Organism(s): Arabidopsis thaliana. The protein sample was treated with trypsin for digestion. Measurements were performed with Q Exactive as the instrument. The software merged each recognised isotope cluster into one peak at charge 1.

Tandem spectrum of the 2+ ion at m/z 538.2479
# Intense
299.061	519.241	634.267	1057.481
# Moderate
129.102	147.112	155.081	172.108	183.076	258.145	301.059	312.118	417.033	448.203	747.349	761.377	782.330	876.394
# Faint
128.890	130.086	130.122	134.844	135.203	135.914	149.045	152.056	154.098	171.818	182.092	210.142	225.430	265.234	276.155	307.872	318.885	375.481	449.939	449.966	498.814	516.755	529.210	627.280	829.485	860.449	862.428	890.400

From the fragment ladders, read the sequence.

Converting the precursor at m/z 538.2479 (2+) to neutral mass gives 1074.481 Da.

y fragments, read from the C-terminus, starting with one water and one proton (19.018):
y1 147.112: +128.094 = K
y2 276.155: +129.043 = E
y4 448.203: +172.048 = possibly D + G
y5 519.241: +71.038 = A
y6 634.267: +115.026 = D
y7 747.349: +113.082 = L/I
y8 876.394: +129.045 = E
Delta mass, final y ion to intact peptide (MH+): 199.09 = possibly A + Q

So far the sequence reads {199.09}ELDA{172.048}EK, with masses in place of the unread parts. Leu and Ile weigh the same, so both are written L.

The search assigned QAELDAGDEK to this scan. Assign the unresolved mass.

The gap of 199.09 is QA, calculated 199.096.
The gap of 172.048 is GD, calculated 172.048.
Whole peptide: calculated 1074.483 Da, measured 1074.481.

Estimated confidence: very strong, 99%
Assigned peaks: 129.102 -> y1-18, 130.086 -> y1-17, 147.112 -> y1, 172.108 -> a2, 182.092 -> b2-18, 183.076 -> b2-17, 258.145 -> y2-18, 276.155 -> y2, 312.118 -> b3-17, 448.203 -> y4, 519.241 -> y5, 634.267 -> y6, 747.349 -> y7, 782.330 -> b8-18, 876.394 -> y8